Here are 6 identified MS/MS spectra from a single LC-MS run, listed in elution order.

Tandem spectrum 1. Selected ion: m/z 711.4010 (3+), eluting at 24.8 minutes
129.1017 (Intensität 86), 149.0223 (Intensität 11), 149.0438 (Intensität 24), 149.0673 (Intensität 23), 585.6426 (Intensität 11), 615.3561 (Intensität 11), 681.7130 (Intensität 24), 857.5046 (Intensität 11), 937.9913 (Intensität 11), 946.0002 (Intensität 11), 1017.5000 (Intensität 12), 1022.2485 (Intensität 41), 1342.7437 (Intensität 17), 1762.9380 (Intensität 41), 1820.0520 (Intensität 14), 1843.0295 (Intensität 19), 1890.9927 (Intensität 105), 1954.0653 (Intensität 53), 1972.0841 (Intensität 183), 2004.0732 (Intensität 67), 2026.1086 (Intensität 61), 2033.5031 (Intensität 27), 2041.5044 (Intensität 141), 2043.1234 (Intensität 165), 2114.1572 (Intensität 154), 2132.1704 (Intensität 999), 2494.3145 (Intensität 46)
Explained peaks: 857.5046: b14^2, 946.0002: y16^2, 1342.7437: y12, 1762.9380: y15, 1843.0295: b15, 1890.9927: y16, 1954.0653: b16-H2O, 1972.0841: b16, 2004.0732: y17, 2026.1086: b17-NH3, 2043.1234: b17, 2132.1704: prec
Likeliest peptide: KIQKYELQKARKAQEEAA (90%)
Modified residues: none
Measured neutral mass: 2131.181 Da
Stretches of unproven order: K4-E6, L7-Q14

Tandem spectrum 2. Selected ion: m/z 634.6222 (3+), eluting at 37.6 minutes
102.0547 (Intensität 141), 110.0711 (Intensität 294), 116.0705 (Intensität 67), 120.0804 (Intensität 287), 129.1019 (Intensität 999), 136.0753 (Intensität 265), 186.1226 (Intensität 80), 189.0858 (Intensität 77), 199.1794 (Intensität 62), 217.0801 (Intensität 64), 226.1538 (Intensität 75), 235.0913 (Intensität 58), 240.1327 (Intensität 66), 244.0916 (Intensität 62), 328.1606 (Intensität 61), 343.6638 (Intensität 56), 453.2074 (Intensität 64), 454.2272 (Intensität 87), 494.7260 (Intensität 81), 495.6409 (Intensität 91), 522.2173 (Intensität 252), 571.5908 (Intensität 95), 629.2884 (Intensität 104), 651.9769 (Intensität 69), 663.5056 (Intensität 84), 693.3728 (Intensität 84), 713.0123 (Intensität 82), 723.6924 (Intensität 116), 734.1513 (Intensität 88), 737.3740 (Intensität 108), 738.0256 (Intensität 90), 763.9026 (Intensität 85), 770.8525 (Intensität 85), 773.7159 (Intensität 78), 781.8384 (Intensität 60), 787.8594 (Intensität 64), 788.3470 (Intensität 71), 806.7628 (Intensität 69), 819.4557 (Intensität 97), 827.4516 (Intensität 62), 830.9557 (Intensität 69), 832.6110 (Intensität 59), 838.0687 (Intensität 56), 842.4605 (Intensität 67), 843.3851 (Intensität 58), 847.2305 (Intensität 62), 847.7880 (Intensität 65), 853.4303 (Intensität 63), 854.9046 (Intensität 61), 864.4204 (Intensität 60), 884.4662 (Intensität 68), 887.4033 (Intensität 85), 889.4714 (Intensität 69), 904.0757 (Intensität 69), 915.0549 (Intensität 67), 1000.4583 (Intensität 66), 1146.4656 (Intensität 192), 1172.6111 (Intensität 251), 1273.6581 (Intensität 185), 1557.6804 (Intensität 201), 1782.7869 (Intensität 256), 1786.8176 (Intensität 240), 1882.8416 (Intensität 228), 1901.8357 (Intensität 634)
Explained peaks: 102.0547: y1-H2O, 110.0711: imm H, 120.0804: imm F, 189.0858: a2, 217.0801: b2, 328.1606: y3, 343.6638: b6^2, 453.2074: int(DSLH), 787.8594: b14^2, 843.3851: y15^2, 1000.4583: y9, 1146.4656: b10, 1557.6804: y14, 1782.7869: b16, 1786.8176: y16, 1901.8357: prec
Likeliest peptide: DTKGFHSEEDIDSLHAT (99%)
Modified residues: none
From protein: Phospholipid-transporting ATPase (ATP11A, A0A3Q1M9T8)
Protein positions: 198-214
Taxon: Bos taurus
Measured neutral mass: 1900.845 Da
Stretches of unproven order: G4-H6, S7-E8, E9-D10, I11-L14, H15-A16

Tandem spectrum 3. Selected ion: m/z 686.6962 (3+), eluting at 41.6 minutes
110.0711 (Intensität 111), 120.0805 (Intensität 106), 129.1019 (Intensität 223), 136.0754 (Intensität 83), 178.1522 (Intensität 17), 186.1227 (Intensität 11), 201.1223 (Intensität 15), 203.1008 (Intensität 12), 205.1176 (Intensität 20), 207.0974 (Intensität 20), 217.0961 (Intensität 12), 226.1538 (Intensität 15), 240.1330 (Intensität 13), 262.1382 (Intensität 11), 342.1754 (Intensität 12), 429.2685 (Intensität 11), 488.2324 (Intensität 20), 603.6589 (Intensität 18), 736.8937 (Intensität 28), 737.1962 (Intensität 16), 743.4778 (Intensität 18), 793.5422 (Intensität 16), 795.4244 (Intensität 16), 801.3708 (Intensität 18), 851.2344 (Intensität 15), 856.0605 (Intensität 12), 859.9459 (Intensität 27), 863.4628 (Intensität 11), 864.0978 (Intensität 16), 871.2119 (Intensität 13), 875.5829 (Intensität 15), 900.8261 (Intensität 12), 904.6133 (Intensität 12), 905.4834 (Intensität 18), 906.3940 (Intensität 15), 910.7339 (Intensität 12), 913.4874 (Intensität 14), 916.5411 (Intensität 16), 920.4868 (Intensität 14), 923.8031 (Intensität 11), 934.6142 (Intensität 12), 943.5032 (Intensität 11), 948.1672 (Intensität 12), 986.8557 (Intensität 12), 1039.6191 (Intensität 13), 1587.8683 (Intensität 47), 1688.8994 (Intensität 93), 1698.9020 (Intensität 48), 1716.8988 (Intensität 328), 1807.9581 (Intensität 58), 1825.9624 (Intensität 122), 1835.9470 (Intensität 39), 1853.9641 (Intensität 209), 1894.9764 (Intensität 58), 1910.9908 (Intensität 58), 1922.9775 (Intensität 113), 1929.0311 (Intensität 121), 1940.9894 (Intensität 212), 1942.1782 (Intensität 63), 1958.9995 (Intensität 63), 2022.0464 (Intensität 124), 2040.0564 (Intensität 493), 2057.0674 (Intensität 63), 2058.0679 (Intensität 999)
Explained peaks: 110.0711: imm H, 120.0805: imm F, 136.0754: imm Y, 205.1176: y2, 342.1754: y3, 736.8937: b12^2, 1688.8994: a14, 1698.9020: b14-H2O, 1716.8988: b14, 1825.9624: a15, 1835.9470: b15-H2O, 1853.9641: b15, 1922.9775: b16-H2O, 1929.0311: y16, 1940.9894: b16, 2058.0679: prec
Likeliest peptide: EPAERYIKDRTLPFHSV (90%)
Modified residues: none
From protein: Disintegrin and metalloproteinase domain-containing protein 10 (ADAM10, Q10741)
Protein positions: 138-154
Taxon: Bos taurus
Measured neutral mass: 2057.067 Da
Stretches of unproven order: P2-L12, P13-F14

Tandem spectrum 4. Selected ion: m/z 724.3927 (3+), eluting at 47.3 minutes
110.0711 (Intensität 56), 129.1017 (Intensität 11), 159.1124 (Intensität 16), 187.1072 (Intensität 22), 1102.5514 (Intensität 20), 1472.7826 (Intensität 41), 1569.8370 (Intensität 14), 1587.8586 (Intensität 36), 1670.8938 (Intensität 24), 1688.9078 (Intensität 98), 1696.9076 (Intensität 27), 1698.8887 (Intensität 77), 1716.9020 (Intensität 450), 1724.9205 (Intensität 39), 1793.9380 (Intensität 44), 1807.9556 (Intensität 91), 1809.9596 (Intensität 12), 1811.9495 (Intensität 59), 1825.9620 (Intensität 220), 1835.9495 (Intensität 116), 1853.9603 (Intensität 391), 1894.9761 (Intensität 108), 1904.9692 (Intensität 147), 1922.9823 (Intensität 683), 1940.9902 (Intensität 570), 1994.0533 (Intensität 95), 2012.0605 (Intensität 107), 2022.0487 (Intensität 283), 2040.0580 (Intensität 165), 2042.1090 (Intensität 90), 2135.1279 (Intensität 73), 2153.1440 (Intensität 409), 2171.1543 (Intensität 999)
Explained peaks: 110.0711: imm H, 159.1124: int(SV-CO), 187.1072: int(SV), 1102.5514: b9, 1472.7826: b12, 1569.8370: b13, 1688.9078: a14, 1698.8887: b14-H2O, 1716.9020: b14, 1825.9620: a15, 1835.9495: b15-H2O, 1853.9603: b15, 1922.9823: b16-H2O, 1940.9902: b16, 2012.0605: a17, 2022.0487: b17-H2O, 2040.0580: b17, 2042.1090: y17, 2171.1543: prec
Likeliest peptide: EPAERYIKDRTLPFHSVI (90%)
Modified residues: none
From protein: Disintegrin and metalloproteinase domain-containing protein 10 (ADAM10, Q10741)
Protein positions: 138-155
Taxon: Bos taurus
Measured neutral mass: 2170.156 Da
Stretches of unproven order: P2-D9, R10-L12

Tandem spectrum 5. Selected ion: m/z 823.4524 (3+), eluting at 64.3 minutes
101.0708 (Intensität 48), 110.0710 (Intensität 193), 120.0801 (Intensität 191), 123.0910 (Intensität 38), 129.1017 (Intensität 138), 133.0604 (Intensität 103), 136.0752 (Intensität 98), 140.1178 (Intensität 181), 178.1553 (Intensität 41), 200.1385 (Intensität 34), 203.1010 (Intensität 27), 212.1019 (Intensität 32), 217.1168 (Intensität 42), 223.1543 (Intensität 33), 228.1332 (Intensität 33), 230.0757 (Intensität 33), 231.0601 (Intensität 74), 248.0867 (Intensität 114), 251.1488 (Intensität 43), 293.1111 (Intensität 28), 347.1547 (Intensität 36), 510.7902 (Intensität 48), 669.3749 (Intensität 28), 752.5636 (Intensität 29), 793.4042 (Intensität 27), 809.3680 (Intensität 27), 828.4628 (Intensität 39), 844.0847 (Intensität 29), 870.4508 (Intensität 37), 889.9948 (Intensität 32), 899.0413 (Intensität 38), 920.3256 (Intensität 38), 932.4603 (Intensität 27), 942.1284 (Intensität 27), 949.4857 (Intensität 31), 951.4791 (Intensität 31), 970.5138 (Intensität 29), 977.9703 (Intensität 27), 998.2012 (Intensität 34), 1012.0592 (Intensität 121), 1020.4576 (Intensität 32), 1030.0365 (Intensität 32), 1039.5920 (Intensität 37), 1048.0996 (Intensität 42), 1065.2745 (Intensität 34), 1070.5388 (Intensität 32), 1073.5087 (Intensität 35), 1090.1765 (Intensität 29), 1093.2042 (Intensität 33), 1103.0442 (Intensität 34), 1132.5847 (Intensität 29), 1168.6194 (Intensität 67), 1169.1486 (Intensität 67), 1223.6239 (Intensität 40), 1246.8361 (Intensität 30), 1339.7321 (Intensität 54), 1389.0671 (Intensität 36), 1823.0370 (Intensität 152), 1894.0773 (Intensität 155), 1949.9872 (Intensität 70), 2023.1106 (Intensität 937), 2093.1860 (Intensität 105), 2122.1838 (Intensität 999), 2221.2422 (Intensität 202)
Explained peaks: 101.0708: imm Q, 133.0604: y1, 200.1385: int(QV-CO), 228.1332: int(QV), 230.0757: y2-H2O, 231.0601: y2-NH3, 248.0867: y2, 347.1547: y3, 1012.0592: b17^2, 1339.7321: b11, 1823.0370: b15, 1894.0773: b16, 2023.1106: b17, 2122.1838: b18, 2221.2422: b19
Likeliest peptide: WKEQVKIAENIKLELAEVVDN (90%)
Modified residues: none
From protein: Tax1-binding protein 1 homolog (TAX1BP1, Q2KJE0)
Protein positions: 566-586
Taxon: Bos taurus
Measured neutral mass: 2467.335 Da
Stretches of unproven order: W1-I11, K12-L15

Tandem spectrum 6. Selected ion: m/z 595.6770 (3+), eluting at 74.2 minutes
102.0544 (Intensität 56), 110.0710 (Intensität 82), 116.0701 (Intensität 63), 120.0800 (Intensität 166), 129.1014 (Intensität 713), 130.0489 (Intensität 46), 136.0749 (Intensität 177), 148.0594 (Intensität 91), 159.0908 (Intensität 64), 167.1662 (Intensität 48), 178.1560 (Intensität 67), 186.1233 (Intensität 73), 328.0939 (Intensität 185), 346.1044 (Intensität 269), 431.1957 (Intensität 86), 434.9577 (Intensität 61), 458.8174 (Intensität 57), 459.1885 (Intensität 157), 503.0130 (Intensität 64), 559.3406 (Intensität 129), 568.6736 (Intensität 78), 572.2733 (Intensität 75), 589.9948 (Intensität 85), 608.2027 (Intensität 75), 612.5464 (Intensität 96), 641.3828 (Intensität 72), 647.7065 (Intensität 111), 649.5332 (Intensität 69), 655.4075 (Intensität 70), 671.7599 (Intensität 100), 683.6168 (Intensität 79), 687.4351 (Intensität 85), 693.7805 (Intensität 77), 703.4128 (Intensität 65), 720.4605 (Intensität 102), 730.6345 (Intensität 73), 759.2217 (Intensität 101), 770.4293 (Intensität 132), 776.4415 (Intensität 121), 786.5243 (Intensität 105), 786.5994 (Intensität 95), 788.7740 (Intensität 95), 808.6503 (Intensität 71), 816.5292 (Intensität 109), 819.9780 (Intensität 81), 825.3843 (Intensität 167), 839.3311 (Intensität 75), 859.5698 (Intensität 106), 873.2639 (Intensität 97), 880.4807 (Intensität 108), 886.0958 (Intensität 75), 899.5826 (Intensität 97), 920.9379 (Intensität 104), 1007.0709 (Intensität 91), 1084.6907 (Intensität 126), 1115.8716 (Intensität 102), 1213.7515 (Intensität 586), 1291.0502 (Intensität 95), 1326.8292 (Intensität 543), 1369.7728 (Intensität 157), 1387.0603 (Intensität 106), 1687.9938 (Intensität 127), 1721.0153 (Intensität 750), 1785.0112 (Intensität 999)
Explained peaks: 102.0544: imm E, 130.0489: y1-H2O, 148.0594: y1, 328.0939: b3-H2O, 346.1044: b3, 431.1957: a4, 459.1885: b4, 559.3406: y5, 572.2733: b5, 589.9948: prec-NH3^3, 655.4075: y12-NH3^2, 687.4351: y6, 720.4605: y13^2, 899.5826: y8, 1213.7515: y11, 1326.8292: y12, 1785.0112: prec
Likeliest peptide: [Gln->pyro-Glu]-QSM[Oxidation]LLADKVLKLLGKE (90%)
Modified residues: cyclisation to pyroglutamate on the N-terminus and oxidation on M3
From protein: Mitochondrial import receptor subunit TOM70 (TOMM70, Q08E34)
Protein positions: 224-239
Taxon: Bos taurus
Measured neutral mass: 1784.009 Da
Stretches of unproven order: Q1-M3, A6-K8, V9-L10, L12-K15

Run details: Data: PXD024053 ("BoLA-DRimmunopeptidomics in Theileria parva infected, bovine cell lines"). Species of origin: Bos taurus. The analysis was done without digesting the sample with a protease.